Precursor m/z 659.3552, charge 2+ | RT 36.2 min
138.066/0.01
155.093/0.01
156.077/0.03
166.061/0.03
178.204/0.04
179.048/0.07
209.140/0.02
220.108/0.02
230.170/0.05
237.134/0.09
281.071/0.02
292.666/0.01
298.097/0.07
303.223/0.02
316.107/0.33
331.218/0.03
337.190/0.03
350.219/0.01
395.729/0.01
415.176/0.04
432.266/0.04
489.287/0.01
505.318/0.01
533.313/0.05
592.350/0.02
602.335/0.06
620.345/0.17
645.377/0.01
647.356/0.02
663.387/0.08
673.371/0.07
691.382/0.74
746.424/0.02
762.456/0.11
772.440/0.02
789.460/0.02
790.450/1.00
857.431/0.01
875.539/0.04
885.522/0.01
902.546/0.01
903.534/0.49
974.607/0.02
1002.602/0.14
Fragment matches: 179.048 -> y1 +C[+57.0215] | 316.107 -> y2 +H | 415.176 -> y3 +V | 331.218 -> b1 +[+229.1629]-T | 432.266 -> b2 +T | 533.313 -> b3 +T | 620.345 -> b4 +S | 691.382 -> b5 +A | 790.450 -> b6 +V | 903.534 -> b7 +I | 1002.602 -> b8 +V | 298.097 -> y2-H2O | 602.335 -> b4-H2O | 673.371 -> b5-H2O | 772.440 -> b6-H2O | 885.522 -> b7-H2O | 303.223 -> a1 | 505.318 -> a3 | 592.350 -> a4 | 663.387 -> a5 | 762.456 -> a6 | 875.539 -> a7 | 974.607 -> a8 | 209.140 -> VH-CO internal | 237.134 -> VH internal | 350.219 -> IVH internal | 230.170 -> whole tag
Match: [+229.1629]-TTTSAVIVHC[+57.0215] [near certain]
Modified residues: a TMT 6/10/11-plex tag on the N-terminus and carbamidomethylation on C10
Elemental formula: C53[13C]4H97N14[15N]O18S
Mass error: -0.2 ppm
Share of listed intensity explained: 92%
Neutral mass: 1316.696 Da
Order not shown by the fragments: none

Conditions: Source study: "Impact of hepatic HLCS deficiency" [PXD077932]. The sample derives from Mus musculus. Sample details: run type: fraction series; material: liver; genotype: Hlcs floxed; time: 24 h fasted; tmt mix: eGFP-injected control and iCre-injected Hlcs liver knockout; fraction: 17. Proteins were digested with trypsin. Acquired on Orbitrap Fusion Lumos with HCD.